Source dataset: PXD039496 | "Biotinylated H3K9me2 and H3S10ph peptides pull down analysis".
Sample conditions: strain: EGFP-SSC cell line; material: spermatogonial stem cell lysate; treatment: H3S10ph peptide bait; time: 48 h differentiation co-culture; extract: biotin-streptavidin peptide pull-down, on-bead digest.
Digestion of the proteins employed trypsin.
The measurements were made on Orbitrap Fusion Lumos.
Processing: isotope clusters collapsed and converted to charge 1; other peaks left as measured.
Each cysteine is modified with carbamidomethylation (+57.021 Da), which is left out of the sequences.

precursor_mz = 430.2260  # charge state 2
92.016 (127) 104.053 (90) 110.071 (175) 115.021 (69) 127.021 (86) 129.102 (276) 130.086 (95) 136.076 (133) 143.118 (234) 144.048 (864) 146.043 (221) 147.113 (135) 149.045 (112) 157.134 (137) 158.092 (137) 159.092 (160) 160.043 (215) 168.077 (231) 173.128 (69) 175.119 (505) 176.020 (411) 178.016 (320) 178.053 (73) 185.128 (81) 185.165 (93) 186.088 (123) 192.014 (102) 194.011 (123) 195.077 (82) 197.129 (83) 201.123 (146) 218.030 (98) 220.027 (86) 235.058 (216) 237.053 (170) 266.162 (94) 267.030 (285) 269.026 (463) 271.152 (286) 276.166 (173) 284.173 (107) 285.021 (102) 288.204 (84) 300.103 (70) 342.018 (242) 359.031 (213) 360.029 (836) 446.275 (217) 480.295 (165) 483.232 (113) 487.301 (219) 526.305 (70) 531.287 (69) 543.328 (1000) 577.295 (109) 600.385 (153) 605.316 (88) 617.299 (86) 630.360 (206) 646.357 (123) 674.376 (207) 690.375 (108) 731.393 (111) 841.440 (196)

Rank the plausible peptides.
QGMPSALR 99%

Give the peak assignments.
y(5) = 543.328, y(1) = 175.119, b(2)-H2O = 168.077, y(4) = 446.275, y(6) = 674.376, a(2) = 158.092, b(2) = 186.088, y(7) = 731.393, immonium M = 104.053, y(2) = 288.204, b(3)-NH3 = 300.103, y(5)-NH3 = 526.305

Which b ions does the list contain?
b2.